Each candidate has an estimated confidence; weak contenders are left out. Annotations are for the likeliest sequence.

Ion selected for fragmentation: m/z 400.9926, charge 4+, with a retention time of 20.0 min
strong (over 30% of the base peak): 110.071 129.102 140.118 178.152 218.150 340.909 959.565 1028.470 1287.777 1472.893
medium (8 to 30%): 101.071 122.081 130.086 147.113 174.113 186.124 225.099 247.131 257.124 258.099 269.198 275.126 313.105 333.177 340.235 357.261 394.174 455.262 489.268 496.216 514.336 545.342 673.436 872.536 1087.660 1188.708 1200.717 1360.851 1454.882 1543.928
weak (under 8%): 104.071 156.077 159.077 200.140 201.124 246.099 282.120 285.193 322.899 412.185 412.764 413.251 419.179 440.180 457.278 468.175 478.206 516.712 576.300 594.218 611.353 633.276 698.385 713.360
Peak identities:
* 101.07 = a2
* 129.10 = y1-H2O
* 130.09 = y1-NH3
* 147.11 = y1
* 200.14 = y2-H2O
* 201.12 = y2-NH3
* 218.15 = y2
* 285.19 = GKV internal
* 413.25 = b5
* 457.28 = y4-NH3
* 545.34 = y5
* 673.44 = y6
* 872.54 = y8
* 959.57 = y9
* 1087.66 = y10
* 1188.71 = y11
* 1287.78 = y12
* 1454.88 = y14-H2O
* 1472.89 = y14
* 1543.93 = y15
Likeliest peptide: GAGKVTKSAQKAQKAK (near certain, 99%)
Formula: C68H125N23O21 | Monoisotopic mass: 1599.9420 Da | Precursor mass error: -0.5 ppm | Intensity explained: 43% | Cleavages seen: 11 of 15 | Precursor neutral mass: 1599.941 Da

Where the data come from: Sample species: Homo sapiens. Conditions of this sample: strain: HCT116; material: colon cancer cells. No protease digestion was performed before the peptides were measured. Which instrument? Orbitrap Fusion Lumos.